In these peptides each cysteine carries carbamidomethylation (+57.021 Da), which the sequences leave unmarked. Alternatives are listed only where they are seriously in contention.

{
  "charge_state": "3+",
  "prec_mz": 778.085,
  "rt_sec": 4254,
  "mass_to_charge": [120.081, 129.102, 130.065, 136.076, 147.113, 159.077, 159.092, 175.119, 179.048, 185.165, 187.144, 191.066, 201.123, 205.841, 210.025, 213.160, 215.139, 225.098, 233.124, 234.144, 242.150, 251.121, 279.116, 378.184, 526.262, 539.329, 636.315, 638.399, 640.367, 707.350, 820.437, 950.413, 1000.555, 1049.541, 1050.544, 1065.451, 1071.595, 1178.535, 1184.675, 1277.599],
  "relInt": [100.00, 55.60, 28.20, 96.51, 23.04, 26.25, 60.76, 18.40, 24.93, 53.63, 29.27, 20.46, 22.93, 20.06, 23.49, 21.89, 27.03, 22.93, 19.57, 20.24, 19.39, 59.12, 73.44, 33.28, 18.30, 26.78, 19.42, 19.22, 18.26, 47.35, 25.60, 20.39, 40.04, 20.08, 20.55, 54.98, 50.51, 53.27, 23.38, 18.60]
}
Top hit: TGGQTVIQAYEIASFQVAAHLK
Match probability: 90%
Competing matches: none
Elemental formula: C105H166N28O32; Calculated mass: 2331.2223 Da; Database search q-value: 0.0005; From protein: F-box/WD repeat-containing protein 12 (FBXW12, Q6X9E4); Position in protein: 321-342; Order taken from the database: T1-G2, G3-E11, S14-Q16, A18-L21
Peak labels: 147.11 -> y1 | 539.33 -> y5 | 638.40 -> y6 | 1000.56 -> y9 | 1071.60 -> y10 | 1184.68 -> y11 | 159.08 -> b2 | 129.10 -> y1-H2O | 526.26 -> b6-H2O | 242.15 -> internal VAA | 120.08 -> imm. F | 136.08 -> imm. Y
Likely co-fragmented peptide: MFVLDEADEMLSR, 2+, precursor 778.36. Ions: 175.12 -> y1 | 279.12 -> b2 | 378.18 -> b3 | 1065.45 -> y9 | 1178.54 -> y10 | 1277.60 -> y11

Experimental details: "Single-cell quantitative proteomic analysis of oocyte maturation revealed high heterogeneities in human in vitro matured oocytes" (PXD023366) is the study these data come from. In terms of species, the sample is from Homo sapiens. Recorded for this sample: material: oocyte (single cell); time: metaphase II; treatment: in vitro maturation. Cleaved with trypsin. Instrument used: Q Exactive HF. Fragmentation used: HCD.